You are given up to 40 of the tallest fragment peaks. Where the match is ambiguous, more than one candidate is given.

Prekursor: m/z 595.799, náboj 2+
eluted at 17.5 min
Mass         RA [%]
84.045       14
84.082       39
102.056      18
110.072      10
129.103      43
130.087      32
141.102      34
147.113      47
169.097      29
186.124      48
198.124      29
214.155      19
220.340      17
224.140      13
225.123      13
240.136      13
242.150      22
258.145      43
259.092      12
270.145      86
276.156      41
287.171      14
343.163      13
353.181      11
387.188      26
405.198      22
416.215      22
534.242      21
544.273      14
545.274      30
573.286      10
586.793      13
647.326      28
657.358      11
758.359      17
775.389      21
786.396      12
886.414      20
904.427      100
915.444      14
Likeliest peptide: TK[Carbamidomethyl]EQLEEEK (fairly confident, 90%)
Formula: C49H83N13O21 | Theoretical neutral mass: 1189.5826 Da | Cleavages seen: 8 of 8 | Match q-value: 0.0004
Peak identities: y7 (904.427), b2-NH3 (270.145), y1 (147.113), y2-H2O (258.145), y1-H2O (129.103), y2 (276.156), imm(K-NH3) (84.082), y1-NH3 (130.087), y8++ (545.274), y5 (647.326), y3-H2O (387.188), int. QL (242.150), y3 (405.198), b3 (416.215), y4 (534.242), y6 (775.389), y7-H2O (886.414), int. QL-CO (214.155), imm(E) (102.056), y6-NH3 (758.359), b2 (287.171), b4 (544.273), b7 (915.444), imm(E-H2O) (84.045), precursor-H2O++ (586.793), int. EE (259.092), b6 (786.396), b5 (657.358)

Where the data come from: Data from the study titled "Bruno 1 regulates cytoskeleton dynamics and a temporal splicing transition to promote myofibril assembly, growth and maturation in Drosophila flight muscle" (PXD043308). Source species: Drosophila melanogaster. The sample: material: flight muscle. Proteins were cut into peptides with trypsin. Which instrument and fragmentation? Q Exactive HF and HCD.